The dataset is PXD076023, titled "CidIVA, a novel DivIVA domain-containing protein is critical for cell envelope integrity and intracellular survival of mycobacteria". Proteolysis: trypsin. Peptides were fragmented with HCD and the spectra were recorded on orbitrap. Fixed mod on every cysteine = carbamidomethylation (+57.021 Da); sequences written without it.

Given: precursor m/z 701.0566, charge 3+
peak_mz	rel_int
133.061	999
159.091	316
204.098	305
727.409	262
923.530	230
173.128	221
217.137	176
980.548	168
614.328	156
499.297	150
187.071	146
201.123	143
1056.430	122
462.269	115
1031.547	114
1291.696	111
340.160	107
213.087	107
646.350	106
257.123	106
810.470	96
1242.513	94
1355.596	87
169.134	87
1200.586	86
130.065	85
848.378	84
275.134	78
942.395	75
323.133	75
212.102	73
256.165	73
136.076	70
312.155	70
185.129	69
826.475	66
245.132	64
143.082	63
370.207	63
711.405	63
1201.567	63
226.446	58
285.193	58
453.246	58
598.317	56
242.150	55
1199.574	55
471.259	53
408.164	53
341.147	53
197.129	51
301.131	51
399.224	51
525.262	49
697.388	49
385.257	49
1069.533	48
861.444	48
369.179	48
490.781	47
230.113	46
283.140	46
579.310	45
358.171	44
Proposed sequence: AAGIGLDIVPDVGPVIDNPIR
Assignment confidence: 99%
Molecular formula: C94H157N25O29 | Error: -4.7 ppm | Intensity explained: 29%
Marked peaks: 727.409 [y6], 923.530 [y8], 980.548 [y9], 614.328 [y5], 499.297 [y4], 462.269 [y8^2], 1291.696 [y12], 646.350 [y12^2], 810.470 [b9], 312.155 [internal VPD], 826.475 [y7], 143.082 [b2], 370.207 [b5], 711.405 [b8], 598.317 [b7], 242.150 [internal AGI], 399.224 [internal IGLD], 385.257 [y3], 369.179 [internal PDVG], 490.781 [y9^2]